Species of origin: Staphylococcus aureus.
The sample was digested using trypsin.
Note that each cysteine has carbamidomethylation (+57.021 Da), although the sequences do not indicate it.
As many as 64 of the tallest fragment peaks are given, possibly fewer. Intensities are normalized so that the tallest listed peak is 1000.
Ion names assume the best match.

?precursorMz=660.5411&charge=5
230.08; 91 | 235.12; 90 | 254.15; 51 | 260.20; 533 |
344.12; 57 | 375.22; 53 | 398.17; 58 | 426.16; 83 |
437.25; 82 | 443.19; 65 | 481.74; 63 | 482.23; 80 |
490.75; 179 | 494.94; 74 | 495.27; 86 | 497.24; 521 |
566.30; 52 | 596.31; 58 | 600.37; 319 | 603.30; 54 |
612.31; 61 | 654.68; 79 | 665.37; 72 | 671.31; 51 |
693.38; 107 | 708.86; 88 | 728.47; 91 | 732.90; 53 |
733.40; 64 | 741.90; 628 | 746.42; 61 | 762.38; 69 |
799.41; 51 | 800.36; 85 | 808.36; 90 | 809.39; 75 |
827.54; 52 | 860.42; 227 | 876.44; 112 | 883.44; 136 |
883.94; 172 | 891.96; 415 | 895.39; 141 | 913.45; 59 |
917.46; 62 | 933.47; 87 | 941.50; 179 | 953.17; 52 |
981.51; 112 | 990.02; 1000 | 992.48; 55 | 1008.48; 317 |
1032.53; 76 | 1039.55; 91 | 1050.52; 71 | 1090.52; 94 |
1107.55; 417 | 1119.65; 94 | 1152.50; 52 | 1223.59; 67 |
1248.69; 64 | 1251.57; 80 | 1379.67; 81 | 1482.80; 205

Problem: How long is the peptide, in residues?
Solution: Residue count: 30.

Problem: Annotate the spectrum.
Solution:
260.20,y2 +IK
375.22,y3 +D
600.37,y5 +PK
728.47,y6 +K
827.54,y7 +V
1119.65,y9 +YE
1248.69,y10 +E
693.38,y11++ +H
1482.80,y12 +P
741.90,y12++
494.94,y12+++
799.41,y13++ +D
891.96,y15++ +GQ
941.50,y16++ +V
990.02,y17++ +P
1039.55,y18++ +V
443.19,b5
1090.52,b21++
732.90,y12-H2O++
883.44,y15-NH3++
981.51,y17-NH3++
426.16,b5-NH3
230.08,int DN
235.12,int PH
254.15,int PVG
344.12,int GGDN
398.17,int GQDP
437.25,int HSIV
497.24,int PVGQD
495.27,y12+++ 13C
733.40,y12-H2O++ 13C
883.94,y15-NH3++ 13C

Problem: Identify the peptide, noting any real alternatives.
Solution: NVGGDNVDIHSIVPVGQDPHEYEVKPKDIK (confidence 0.99)